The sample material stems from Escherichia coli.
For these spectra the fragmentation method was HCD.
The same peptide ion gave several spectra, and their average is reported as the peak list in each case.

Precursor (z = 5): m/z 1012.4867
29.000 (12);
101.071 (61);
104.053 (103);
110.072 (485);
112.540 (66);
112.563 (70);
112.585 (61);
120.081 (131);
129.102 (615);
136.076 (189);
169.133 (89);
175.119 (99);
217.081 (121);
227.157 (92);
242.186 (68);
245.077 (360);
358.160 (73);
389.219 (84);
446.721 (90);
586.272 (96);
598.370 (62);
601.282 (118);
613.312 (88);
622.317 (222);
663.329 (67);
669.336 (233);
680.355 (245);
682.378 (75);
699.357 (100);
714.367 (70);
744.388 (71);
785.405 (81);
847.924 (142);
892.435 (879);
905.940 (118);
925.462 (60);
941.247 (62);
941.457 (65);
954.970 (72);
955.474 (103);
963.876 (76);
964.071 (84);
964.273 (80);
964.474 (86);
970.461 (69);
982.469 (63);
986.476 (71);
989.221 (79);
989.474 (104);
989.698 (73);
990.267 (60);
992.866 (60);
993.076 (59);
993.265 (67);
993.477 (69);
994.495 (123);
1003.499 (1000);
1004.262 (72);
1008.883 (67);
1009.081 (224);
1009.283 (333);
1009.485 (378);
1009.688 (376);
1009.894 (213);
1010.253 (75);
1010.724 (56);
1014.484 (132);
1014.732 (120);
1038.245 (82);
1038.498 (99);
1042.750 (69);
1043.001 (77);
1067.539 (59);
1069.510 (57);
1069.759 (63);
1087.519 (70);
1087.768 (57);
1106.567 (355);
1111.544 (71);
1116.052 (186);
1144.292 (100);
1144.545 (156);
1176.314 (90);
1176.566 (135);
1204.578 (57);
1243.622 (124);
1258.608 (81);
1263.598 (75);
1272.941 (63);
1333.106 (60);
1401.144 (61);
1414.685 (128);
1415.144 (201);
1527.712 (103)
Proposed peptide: E(pyro)LKDLAC(cam)LGFSADLVM(ox)Q(deam)SFC(cam)HTAAYPKPVDVNTHHTLPDFIMNR (prob. 90%)
Matched intensity: 53%
Backbone bonds with an ion: 13 of 43
Protein's organism: Escherichia coli
Residues the ladder does not order: L2-S18, F19-A24, V29-D30, V31-H34, T36-L37, P38-D39, F40-N43
Peaks accounted for:
1003.499: y17++
892.435: y7
110.072: imm(H)
1009.485: precursor-NH3^5 13C2
1009.688: precursor-NH3^5 13C3
1106.567: y9
1009.283: precursor-NH3^5 13C
680.355: y5
669.336: y17+++
1009.081: precursor-NH3^5
622.317: y10++
136.076: imm(Y)
847.924: y14++
120.081: imm(F)
1243.622: y10
994.495: y17-H2O++
217.081: internal Q(deam)S
989.474: b18++
104.053: imm(M)
955.474: y16++ 13C
175.119: y1
446.721: y7++
613.312: y10-H2O++
389.219: internal YPK
954.970: y16++
744.388: y19+++
242.186: internal LK
1008.883: precursor-H2O^5
663.329: y5-NH3
1333.106: b24++
990.267: y43^5
1067.539: y18++